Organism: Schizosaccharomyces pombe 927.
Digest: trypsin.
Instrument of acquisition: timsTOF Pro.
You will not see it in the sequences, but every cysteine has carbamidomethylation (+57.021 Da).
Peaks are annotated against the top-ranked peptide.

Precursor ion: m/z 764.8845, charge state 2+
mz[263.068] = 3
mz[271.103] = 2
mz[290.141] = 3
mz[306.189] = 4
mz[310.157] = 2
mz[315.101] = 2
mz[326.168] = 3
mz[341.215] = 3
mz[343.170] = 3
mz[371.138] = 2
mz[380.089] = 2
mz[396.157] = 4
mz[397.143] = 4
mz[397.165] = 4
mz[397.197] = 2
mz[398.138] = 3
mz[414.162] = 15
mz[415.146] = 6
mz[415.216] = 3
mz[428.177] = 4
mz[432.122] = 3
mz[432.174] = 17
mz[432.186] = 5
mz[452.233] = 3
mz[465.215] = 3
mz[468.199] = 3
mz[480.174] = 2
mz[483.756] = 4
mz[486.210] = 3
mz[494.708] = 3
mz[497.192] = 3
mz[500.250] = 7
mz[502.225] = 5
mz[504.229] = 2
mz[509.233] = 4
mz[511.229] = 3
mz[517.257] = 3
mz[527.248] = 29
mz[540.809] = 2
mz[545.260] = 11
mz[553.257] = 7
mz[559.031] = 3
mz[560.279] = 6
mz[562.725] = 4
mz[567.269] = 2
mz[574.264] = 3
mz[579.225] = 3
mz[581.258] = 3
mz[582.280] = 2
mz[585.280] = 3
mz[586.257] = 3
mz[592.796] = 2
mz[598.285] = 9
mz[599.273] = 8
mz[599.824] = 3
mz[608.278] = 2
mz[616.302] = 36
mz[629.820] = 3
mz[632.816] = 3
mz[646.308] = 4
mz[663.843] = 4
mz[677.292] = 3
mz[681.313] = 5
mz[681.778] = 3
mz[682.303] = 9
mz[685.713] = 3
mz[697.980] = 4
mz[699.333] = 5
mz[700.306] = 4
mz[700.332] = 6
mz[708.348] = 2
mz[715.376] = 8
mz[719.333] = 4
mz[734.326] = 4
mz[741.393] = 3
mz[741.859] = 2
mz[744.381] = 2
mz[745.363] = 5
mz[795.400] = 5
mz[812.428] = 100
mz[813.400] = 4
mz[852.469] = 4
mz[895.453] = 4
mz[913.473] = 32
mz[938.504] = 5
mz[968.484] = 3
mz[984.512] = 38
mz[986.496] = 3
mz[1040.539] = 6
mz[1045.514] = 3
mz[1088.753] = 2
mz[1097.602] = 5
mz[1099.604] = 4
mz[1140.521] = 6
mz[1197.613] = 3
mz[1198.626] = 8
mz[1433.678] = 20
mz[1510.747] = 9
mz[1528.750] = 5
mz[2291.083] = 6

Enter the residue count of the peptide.
Length: 15 residues.

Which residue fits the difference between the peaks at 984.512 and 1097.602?
Subtraction gives 113.090, which matches the residue mass of leucine or isoleucine (L/I) (113.084).

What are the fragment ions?
y7 (715.38) | y8 +P (812.43) | y10 +AT (984.51) | y11 +I (1097.60) | y12(2+) +T (599.82) | b4 (432.17) | b5 +I (545.26) | b6 +A (616.30) | b9 +TPV (913.47) | y5-NH3 (502.23) | y8-NH3 (795.40) | y10-H2O(2+) (483.76) | b4-H2O (414.16) | b4-NH3 (415.15) | b5-H2O (527.25) | b6-H2O (598.29) | b6-NH3 (599.27) | b7-H2O (699.33) | b7-NH3 (700.31) | b9-H2O (895.45)

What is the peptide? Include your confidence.
SNETIATPVPDAASR
How sure: very strong